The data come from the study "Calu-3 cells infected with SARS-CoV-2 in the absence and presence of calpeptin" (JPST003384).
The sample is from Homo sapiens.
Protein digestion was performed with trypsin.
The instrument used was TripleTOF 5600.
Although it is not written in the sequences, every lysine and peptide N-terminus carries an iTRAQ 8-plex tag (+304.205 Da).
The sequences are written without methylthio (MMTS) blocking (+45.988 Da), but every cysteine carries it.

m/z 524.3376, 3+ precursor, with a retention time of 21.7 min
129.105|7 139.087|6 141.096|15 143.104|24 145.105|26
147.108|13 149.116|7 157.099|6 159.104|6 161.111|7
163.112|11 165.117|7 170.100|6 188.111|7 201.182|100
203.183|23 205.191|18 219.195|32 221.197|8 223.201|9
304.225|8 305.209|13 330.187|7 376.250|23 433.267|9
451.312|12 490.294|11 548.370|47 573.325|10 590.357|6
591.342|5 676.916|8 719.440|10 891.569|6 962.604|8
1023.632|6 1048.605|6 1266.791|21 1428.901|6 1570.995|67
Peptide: AGGTKPK
Reliability: 99%
Mods: only the fixed ones; Molecular formula: C49[13C]21H123N18[15N]3O18; Calculated monoisotopic mass: 1569.9971 Da; Precursor error: -3.9 ppm; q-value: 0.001; From protein: Histone H1.2 (H1-2, P16403); Residues: 123-129; Organism: Homo sapiens
Peaks accounted for: 451.312 -> y1 | 548.370 -> y2 | 376.250 -> b1 | 433.267 -> b2 | 490.294 -> b3 | 591.342 -> b4 | 1023.632 -> b5 | 573.325 -> b4-H2O | 1570.995 -> precursor